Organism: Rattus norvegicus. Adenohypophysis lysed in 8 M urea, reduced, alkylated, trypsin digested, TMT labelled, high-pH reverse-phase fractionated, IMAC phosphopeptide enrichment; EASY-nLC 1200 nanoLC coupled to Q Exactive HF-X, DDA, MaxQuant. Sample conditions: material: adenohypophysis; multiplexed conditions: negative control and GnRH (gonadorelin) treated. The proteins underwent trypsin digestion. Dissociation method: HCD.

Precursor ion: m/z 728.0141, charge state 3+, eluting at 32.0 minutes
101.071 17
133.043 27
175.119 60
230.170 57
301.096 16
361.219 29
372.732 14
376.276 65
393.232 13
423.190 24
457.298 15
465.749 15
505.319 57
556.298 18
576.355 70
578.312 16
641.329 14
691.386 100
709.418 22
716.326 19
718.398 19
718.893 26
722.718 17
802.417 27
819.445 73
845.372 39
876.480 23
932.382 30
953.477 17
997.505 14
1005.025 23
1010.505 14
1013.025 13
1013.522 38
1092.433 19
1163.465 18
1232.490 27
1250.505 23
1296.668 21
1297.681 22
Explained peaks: 376.276 -> y1, 505.319 -> y2, 576.355 -> y3, 691.386 -> y4, 819.445 -> y5, 393.232 -> b1, 556.298 -> b2, 716.326 -> b3, 845.372 -> b4, 1092.433 -> b6, 1163.465 -> b7, 1250.505 -> b8, 802.417 -> y5-NH3, 1232.490 -> b8-H2O, 101.071 -> imm Q, 133.043 -> imm C(cam), 230.170 -> cleaved tag
Call: (tmt)-YYC(cam)ESC(cam)ASLQDAEK(tmt) (near certain, 99%)
PTMs: a TMT 6/10/11-plex tag on the N-terminus, carbamidomethylation on C3, carbamidomethylation on C6 and a TMT 6/10/11-plex tag on K14
Precursor mass error: +3.7 ppm
Cleavages seen: 12 of 13
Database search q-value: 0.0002
Precursor neutral mass: 2181.020 Da
Residues the ladder does not order: S5-C6